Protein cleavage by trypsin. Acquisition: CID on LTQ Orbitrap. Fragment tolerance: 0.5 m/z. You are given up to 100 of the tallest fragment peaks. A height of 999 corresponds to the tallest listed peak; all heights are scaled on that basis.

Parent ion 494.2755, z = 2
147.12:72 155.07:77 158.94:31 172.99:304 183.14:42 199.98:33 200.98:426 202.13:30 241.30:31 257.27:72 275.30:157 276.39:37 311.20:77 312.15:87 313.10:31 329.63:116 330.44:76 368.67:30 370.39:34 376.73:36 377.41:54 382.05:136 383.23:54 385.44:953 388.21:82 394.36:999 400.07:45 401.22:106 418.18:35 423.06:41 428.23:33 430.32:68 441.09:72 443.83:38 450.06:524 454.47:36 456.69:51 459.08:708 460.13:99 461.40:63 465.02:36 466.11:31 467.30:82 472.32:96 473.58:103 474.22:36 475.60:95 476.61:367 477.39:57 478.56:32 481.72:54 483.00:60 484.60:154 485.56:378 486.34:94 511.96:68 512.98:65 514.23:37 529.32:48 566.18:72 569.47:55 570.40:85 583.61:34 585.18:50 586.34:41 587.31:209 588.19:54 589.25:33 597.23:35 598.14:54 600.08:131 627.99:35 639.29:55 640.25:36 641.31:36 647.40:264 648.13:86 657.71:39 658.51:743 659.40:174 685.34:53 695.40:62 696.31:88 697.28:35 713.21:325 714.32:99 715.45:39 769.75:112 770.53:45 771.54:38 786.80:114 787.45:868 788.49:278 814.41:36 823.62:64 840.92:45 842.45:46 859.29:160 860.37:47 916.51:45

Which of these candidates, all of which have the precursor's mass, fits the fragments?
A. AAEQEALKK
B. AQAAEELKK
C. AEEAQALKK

Answer C: AEEAQALKK.

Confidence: firm
Assignments: 394.36 y7 2+, 787.45 y7, 658.51 y6, 459.08 y4, 200.98 b2, 485.56 parent-H2O 2+, 713.21 b7, 172.99 a2, 788.49 y7 iso1, 587.31 y5, 659.40 y6 iso1, 275.30 y2, 600.08 b6, 329.63 y6 2+, 401.22 b4, 714.32 b7 iso1, 460.13 y4 iso1, 696.31 b7-NH3, 312.15 b3-H2O, 388.21 y3, 147.12 y1, 588.19 y5 iso1, 916.51 y8, 183.14 b2-H2O, 641.31 y6-NH3, 697.28 b7-NH3 iso1